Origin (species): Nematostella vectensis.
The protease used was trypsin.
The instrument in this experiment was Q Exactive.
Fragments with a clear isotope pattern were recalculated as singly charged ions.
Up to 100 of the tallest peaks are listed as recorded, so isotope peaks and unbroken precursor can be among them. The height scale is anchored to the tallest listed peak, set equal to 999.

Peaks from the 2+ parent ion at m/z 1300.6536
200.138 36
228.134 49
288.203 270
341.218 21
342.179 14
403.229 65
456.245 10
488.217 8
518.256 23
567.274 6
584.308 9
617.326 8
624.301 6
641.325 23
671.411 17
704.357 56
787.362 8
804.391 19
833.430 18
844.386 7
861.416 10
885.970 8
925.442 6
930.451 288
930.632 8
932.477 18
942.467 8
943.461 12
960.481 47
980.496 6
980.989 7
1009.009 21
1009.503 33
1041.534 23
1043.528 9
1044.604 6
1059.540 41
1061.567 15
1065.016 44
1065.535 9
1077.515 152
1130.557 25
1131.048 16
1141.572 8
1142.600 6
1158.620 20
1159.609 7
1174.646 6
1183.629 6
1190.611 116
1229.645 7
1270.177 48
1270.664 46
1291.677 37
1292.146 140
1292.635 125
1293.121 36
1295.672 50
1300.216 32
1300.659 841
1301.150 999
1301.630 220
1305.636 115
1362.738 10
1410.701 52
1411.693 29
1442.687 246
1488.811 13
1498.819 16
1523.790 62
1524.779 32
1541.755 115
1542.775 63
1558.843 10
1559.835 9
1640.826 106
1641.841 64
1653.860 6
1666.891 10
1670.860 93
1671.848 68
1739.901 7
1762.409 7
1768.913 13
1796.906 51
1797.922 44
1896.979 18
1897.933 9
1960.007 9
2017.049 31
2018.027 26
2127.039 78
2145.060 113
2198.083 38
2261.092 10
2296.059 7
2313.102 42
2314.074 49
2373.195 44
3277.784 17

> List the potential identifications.
1. NLLDQGYGVVVHDIFPESVDDLR: 0.99

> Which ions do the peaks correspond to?
y2 288.203; y3 403.229; y4 518.256; y5 617.326; y6 704.357; y8 930.451; y9 1077.515; y10 1190.611; y11 1305.636; y12 1442.687; y13 1541.755; y14 1640.826; y15 1739.901; y16 1796.906; y17 1960.007; y17²⁺ 980.496; y18²⁺ 1009.009; y19 2145.060; y20²⁺ 1130.557; y21 2373.195; b2 228.134; b3 341.218; b4 456.245; b5 584.308; b6 641.325; b7 804.391; b8 861.416; b9 960.481; b10 1059.540; b11 1158.620; b12 1295.672; b13 1410.701; b14 1523.790; b15 1670.860; b17 1896.979; b20 2198.083; b21 2313.102; y19-H2O 2127.039; b5-NH3 567.274; b6-NH3 624.301; b7-NH3 787.362; b8-NH3 844.386; b9-H2O 942.467; b9-NH3 943.461; b10-H2O 1041.534; b11-NH3 1141.572; b21-NH3 2296.059; a2 200.138; a9 932.477; prec-NH3²⁺ 1292.146; prec²⁺ 1300.659; y17²⁺ iso1 980.989; y18²⁺ iso1 1009.503; prec²⁺ iso1 1301.150; b13 iso1 1411.693; y14 iso1 1641.841; y16 iso1 1797.922

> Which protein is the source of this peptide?
3-hydroxyisobutyrate dehydrogenase (NEMVEDRAFT_v1g178116, A7RHX8), residues 50 to 72.

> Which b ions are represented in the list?
b2, b3, b4, b5, b6, b7, b8, b9, b10, b11, b12, b13, b14, b15, b17, b20 and b21.

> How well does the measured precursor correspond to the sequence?
+0.3 ppm, based on a calculated m/z of 1300.6532.